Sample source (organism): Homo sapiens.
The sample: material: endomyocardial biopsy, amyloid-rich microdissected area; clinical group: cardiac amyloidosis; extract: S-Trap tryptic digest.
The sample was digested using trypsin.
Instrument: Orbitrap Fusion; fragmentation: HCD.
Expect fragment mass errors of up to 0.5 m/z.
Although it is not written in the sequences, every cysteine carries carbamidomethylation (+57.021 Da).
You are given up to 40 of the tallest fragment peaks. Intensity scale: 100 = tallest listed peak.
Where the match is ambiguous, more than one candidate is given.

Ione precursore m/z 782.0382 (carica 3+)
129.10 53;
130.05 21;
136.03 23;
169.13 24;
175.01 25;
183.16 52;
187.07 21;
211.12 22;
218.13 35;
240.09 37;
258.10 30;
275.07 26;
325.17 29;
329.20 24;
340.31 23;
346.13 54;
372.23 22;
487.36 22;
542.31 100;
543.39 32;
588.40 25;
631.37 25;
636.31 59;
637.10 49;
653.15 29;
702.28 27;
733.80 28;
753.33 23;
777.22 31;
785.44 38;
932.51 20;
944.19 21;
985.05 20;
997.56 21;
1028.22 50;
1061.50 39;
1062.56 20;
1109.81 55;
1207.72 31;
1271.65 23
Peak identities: 218.13: y2, 346.13: y3, 542.31: y5, 785.44: y7, 932.51: y8, 1061.50: y9, 1271.65: y11, 636.31: y11++, 187.07: b2, 258.10: b3, 631.37: b6, 702.28: b7, 129.10: y1-H2O, 169.13: b2-H2O, 240.09: b3-H2O, 329.20: y3-NH3 or a4, 543.39: y5 13C, 1062.56: y9 13C
ID: VSAVNCAGQGEPIEM[Oxidation]NEPVQAK - almost certain
Mods: oxidation on M15 | Precursor mass error: +4.0 ppm | Backbone bonds with an ion: 11 of 21 | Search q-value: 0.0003 | Source protein: Titin (TTN, Q8WZ42) | Taxon: Homo sapiens | Order taken from the database: V1-S2, V4-C6, G8-E11, P12-I13, N16-E17, P18-V19, A21-K22